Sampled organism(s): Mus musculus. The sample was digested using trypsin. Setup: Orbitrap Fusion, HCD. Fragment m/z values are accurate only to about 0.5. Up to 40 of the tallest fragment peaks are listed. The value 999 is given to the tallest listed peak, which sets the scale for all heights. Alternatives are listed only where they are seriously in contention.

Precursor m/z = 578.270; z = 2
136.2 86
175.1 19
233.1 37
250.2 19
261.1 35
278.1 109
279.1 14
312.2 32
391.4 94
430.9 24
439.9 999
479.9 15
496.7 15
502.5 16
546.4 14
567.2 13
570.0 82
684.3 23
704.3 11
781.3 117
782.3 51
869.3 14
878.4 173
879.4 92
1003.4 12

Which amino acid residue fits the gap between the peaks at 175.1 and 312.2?
The step is 137.1; histidine (H) has residue mass 137.1 and matches it.

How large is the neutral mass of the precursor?
1154.525 Da, from (m/z − 1.00728) × 2.

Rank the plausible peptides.
YNPPGWEHR
Confidence: 99%

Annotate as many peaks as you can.
175.1 = y1, 261.1 = b2-NH3, 278.1 = b2, 312.2 = y2, 391.4 = y6++, 430.9 = y7-H2O++, 439.9 = y7++, 570.0 = precursor-NH3++, 684.3 = y5, 781.3 = y6, 782.3 = y6 isotope, 878.4 = y7, 879.4 = y7 isotope

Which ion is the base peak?
You are looking at y7++ at m/z 439.9, which corresponds to the last 7 residues (PPGWEHR), charge 2+.

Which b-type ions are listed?
b2.

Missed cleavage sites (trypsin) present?
Zero.